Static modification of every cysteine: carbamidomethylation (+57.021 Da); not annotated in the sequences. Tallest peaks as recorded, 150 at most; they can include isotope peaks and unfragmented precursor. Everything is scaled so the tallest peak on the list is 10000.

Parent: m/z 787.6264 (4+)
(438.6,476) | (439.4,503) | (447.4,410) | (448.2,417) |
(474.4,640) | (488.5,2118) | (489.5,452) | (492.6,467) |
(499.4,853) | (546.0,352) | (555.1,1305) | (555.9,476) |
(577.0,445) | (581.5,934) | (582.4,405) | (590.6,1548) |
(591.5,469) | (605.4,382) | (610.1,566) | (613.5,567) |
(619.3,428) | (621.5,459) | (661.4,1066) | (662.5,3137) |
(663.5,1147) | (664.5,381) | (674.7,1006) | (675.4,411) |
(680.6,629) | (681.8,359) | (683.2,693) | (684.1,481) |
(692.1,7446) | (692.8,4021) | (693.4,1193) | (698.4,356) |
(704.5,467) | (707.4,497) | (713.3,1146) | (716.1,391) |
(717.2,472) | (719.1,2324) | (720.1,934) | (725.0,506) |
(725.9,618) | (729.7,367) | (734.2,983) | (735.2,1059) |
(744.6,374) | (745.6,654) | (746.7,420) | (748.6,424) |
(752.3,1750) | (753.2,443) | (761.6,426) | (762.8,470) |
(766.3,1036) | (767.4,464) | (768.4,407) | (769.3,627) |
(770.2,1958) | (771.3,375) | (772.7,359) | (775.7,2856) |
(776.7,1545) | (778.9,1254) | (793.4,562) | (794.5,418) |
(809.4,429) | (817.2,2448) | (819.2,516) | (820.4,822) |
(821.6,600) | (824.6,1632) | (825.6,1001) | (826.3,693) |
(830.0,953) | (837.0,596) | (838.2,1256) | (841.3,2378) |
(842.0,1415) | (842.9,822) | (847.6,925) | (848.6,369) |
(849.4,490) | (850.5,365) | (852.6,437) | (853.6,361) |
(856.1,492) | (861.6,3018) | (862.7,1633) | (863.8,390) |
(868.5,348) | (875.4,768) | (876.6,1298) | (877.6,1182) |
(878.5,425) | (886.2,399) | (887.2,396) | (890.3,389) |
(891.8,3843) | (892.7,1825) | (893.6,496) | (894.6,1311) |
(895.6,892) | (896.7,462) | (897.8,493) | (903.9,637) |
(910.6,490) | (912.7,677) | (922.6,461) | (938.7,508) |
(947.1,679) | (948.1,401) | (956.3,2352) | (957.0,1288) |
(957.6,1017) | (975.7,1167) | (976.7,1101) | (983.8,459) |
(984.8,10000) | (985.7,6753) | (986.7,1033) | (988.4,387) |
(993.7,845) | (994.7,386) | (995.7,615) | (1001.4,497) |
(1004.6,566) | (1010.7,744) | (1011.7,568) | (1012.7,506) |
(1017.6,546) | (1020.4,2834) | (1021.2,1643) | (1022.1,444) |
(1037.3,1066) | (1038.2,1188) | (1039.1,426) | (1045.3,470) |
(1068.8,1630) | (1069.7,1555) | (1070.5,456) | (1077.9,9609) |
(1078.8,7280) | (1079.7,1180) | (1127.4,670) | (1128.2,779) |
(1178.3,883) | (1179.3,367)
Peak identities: {"891.8": "y15++", "984.8": "y17++", "1020.4": "y18++", "1077.9": "y19++", "1178.3": "y21++", "499.4": "b4", "662.5": "b5", "793.4": "b6", "894.6": "b7", "555.1": "b9++", "663.5": "b5 13C", "895.6": "b7 13C"}
Best hit: KQEIYMTVDAGETMLLVDYDRN[Deamidated]DADIK
Confidence: favoured
Other candidates: KQEIYMTVDAGETMLLVDYDRNDADIK via the M+1 peak [outside chance]

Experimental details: Species of origin: Chlamydomonas reinhardtii. Sample details: run type: fraction series; strain: UTEX 2337 (cell wall-less); material: whole cells; extract: nuclear extract (CelLytic PN kit); method: size exclusion fractionation (BioSep-SEC-s4000), Orbitrap Fusion; fraction: 34. The digesting enzyme was trypsin. The fragment scans are low resolution (about ±0.5 m/z).